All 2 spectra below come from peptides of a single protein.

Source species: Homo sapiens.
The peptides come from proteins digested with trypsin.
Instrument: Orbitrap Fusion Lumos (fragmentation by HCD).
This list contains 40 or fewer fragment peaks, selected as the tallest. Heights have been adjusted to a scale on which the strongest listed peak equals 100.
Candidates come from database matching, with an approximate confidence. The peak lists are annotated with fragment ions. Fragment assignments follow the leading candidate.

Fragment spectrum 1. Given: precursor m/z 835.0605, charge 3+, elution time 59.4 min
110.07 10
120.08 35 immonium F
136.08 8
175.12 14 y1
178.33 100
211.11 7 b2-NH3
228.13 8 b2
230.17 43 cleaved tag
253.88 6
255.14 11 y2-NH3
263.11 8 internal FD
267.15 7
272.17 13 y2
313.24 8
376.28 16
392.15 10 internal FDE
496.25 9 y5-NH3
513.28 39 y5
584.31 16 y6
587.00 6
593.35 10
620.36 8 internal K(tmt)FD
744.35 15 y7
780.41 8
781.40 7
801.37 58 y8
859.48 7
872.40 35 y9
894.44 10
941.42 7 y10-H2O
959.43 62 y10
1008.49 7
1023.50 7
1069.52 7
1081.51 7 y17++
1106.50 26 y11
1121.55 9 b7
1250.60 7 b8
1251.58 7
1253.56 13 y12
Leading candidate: INNC(cam)K(tmt)FDEFFSAGC(cam)APGSPR
Chance of being right: 99%
Lower-ranked matches: n/a

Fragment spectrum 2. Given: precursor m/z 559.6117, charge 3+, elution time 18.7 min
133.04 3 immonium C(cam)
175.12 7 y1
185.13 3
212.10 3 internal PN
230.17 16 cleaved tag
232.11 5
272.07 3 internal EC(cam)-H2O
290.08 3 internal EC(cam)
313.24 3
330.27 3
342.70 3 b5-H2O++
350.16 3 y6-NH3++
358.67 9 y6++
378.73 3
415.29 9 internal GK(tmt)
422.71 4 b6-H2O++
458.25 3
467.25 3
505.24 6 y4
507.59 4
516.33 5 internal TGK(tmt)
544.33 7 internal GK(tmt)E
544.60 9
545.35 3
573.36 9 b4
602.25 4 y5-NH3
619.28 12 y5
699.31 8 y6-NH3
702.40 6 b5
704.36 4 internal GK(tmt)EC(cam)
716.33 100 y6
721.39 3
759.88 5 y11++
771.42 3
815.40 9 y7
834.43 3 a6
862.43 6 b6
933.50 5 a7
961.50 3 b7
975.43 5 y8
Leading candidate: GTGK(tmt)EC(cam)VPNSNER
Chance of being right: 99%
Lower-ranked matches: n/a

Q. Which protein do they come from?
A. Serotransferrin (TF, Q29443, Bos taurus).

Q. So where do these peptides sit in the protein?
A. INNCKFDEFFSAGCAPGSPR (494-513), GTGKECVPNSNER (527-539).

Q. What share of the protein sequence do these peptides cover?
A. 33 of the 704 residues, or 5%.